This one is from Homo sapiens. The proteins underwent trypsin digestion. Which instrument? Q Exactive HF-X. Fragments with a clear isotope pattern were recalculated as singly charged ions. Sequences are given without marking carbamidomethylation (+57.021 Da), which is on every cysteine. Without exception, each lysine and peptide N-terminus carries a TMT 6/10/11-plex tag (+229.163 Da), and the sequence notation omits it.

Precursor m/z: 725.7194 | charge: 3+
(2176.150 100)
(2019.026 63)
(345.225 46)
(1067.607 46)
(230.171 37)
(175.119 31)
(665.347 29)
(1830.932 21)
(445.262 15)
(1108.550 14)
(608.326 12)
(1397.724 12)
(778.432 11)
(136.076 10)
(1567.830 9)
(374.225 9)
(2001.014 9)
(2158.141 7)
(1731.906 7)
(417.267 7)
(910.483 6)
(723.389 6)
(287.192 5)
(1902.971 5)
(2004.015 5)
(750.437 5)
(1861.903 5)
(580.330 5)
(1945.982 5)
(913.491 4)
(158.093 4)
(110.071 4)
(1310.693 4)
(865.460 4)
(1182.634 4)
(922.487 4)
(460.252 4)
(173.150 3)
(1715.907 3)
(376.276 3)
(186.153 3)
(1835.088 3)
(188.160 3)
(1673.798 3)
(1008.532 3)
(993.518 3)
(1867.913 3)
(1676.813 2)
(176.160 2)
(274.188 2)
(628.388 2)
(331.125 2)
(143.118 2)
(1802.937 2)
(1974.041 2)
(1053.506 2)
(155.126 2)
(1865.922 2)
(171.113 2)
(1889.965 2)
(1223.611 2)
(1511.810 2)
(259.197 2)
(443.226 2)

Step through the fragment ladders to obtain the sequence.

Precursor m/z 725.7194, charge 3+, neutral mass 2174.136 Da.

Beginning at water plus a proton (19.018), read the y ions from the C-terminus:
y1 175.119: +156.101 = R
y2 274.188: +99.069 = V
y3 345.225: +71.037 = A
y4 460.252: +115.027 = D
y 1067.607: +607.355 = residues left unassigned
y 1182.634: +115.027 = D
y 1310.693: +128.059 = possibly Q, or A + G (order not shown)
y 1397.724: +87.031 = S
y 1567.830: +170.106 = possibly A + V, or G + L/I (order not shown)
Intact peptide (MH+) less the final y ion: 607.31 = residues left unassigned

The b series goes from the N-terminus, and its starting value is a proton (1.007):
b1 287.192: +286.185 = G with the terminal +229.16
b2 374.225: +87.033 = S
b3 445.262: +71.037 = A
b4 608.326: +163.064 = Y
b5 665.347: +57.021 = G
b6 778.432: +113.085 = L/I
b7 865.460: +87.028 = S
b8 922.487: +57.027 = G
b9 993.518: +71.031 = A
b10 1108.550: +115.032 = D
b 1715.907: +607.357 = residues left unassigned
b 1830.932: +115.025 = D
Final b -> MH+ less water: 326.20 = residues left unassigned

Together the steps give GSAYGLSGAD<607.357>DAVR, with each open stretch written as its mass. Any L could be I.

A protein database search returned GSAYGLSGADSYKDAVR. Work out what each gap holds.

607.357: SYK[TMT6plex], 607.353 by calculation
Its calculated mass is 2174.137 Da, and the precursor gives 2174.136.

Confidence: confident, 99%
Labelled peaks:
ion	m/z
Imm-Y	136.076
int GL-CO	143.118
y1-NH3	158.093
int GL	171.113
y1	175.119
cleaved tag	230.171
a1	259.197
y2	274.188
b1	287.192
int SGAD	331.125
y3	345.225
b2	374.225
a3	417.267
y4-NH3	443.226
b3	445.262
y4	460.252
a4	580.330
b4	608.326
b5	665.347
int DSYK	723.389
a6	750.437
b6	778.432
b7	865.460
b8	922.487
b9	993.518
y7	1067.607
b10	1108.550
y8	1182.634
y10	1310.693
y11	1397.724
y13	1567.830
b13	1715.907
a14	1802.937
b14	1830.932